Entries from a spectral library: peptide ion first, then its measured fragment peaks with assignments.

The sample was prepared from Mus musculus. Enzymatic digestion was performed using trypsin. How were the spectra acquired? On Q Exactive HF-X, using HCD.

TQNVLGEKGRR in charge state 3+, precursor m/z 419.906
BEGIN PEAKS
91.055, int 3
101.071, int 4 = imm(Q)
112.087, int 8 = imm(R-17)
115.087, int 3
119.049, int 5
119.082, int 22
129.102, int 49
136.076, int 100
147.044, int 5
147.113, int 6
149.024, int 11
157.108, int 4 = y1-18
175.119, int 24 = y1
183.149, int 4
186.124, int 10
195.077, int 11
212.103, int 4 = b2-18
214.118, int 7
216.983, int 7
222.124, int 4
230.113, int 14 = b2
233.092, int 18
235.144, int 3
239.150, int 16
240.134, int 17
246.156, int 16
250.119, int 5
258.145, int 4
258.672, int 5 = y4^2+
261.087, int 8
275.171, int 4
278.113, int 13
295.672, int 5
351.703, int 14 = y6^2+
375.201, int 18
380.216, int 5
388.204, int 4
388.255, int 7
391.245, int 3
393.882, int 3
399.730, int 4 = y7-17^2+
408.246, int 29 = y7^2+
408.717, int 53
411.763, int 21
412.255, int 16
413.903, int 3 = precursor-18^3+
414.228, int 7 = precursor-17^3+
438.272, int 4
457.780, int 21 = y8^2+
490.225, int 14
497.777, int 3
506.288, int 16 = y9-17^2+
514.801, int 88 = y9^2+
515.761, int 12
561.260, int 43
561.806, int 4
562.255, int 7
565.302, int 10
570.317, int 23 = y10-17^2+
578.830, int 11 = y10^2+
584.379, int 35
658.279, int 21
675.304, int 32
685.375, int 3 = y6-17
END PEAKS
ID confidence: very strong

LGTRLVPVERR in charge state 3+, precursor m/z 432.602
BEGIN PEAKS
98.985, int 100
107.049, int 4
120.081, int 3
129.103, int 13
130.086, int 5
143.118, int 5 = a2
147.113, int 10
149.045, int 5
166.114, int 15 = y2^2+
167.055, int 4
168.055, int 4
169.052, int 3
171.113, int 4 = b2
175.119, int 15 = y1
187.145, int 3
204.050, int 4
208.953, int 36
210.950, int 49
212.947, int 7
216.855, int 5
216.881, int 14
232.003, int 4
240.134, int 4
244.040, int 11
244.166, int 8 = a3
250.013, int 4
304.088, int 3
306.713, int 15
320.182, int 4 = y5-17^2+
320.919, int 14
322.917, int 8
328.696, int 15 = y5^2+
331.222, int 4 = y2
343.017, int 6
344.016, int 11
344.977, int 7
345.975, int 9
360.028, int 18
361.027, int 32
362.027, int 73
392.183, int 4
394.908, int 3 = y10^3+
415.039, int 11
426.602, int 3 = precursor-18^3+
426.928, int 10 = precursor-17^3+
428.261, int 5 = b4
434.772, int 3 = y7^2+
460.268, int 3 = y3
527.346, int 5
541.345, int 6 = b5
543.328, int 3
554.831, int 6 = y9-17^2+
556.789, int 3
559.328, int 3 = y4
561.843, int 5
570.352, int 9
583.345, int 22 = y10-17^2+
592.349, int 3
607.328, int 4
612.419, int 3 = a6
624.405, int 6
639.356, int 7 = y5-17
640.418, int 10 = b6
656.380, int 4 = y5
END PEAKS
ID confidence: very strong